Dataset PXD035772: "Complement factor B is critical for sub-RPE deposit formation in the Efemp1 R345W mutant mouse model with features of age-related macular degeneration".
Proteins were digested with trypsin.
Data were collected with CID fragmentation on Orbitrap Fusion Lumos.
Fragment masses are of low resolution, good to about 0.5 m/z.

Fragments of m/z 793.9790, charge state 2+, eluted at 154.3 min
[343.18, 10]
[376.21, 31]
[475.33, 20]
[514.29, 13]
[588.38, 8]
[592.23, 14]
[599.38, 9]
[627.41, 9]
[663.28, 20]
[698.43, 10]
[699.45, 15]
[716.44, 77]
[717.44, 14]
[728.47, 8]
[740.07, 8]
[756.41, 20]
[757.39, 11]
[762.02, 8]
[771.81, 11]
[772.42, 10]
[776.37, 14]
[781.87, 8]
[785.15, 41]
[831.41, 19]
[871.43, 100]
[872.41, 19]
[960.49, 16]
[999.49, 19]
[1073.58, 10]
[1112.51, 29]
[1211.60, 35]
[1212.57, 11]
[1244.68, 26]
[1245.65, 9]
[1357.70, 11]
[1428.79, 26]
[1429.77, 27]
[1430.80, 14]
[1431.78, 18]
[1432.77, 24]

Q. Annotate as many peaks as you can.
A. 376.21 = y1, 475.33 = y2, 588.38 = y3, 716.44 = y4, 831.41 = y5, 960.49 = y6, 1073.58 = y7, 1244.68 = y9, 343.18 = b1, 514.29 = b3, 627.41 = b4, 756.41 = b5, 871.43 = b6, 999.49 = b7, 1112.51 = b8, 1211.60 = b9, 698.43 = y4-H2O, 699.45 = y4-NH3, 599.38 = a4, 785.15 = parent-H2O++, 717.44 = y4 iso1, 757.39 = b5 iso1, 872.41 = b6 iso1, 1212.57 = b9 iso1, 1245.65 = y9 iso1

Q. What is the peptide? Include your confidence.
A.
- [TMT6plex]-LGNLEDQIVK[TMT6plex]: 0.99

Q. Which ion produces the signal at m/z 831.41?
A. The peak at m/z 831.41 is y5: the last 5 residues (DQIVK), charge 1+.

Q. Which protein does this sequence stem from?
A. Myosin, heavy chain 15 (Myh15, E9Q264), residues 205 to 214.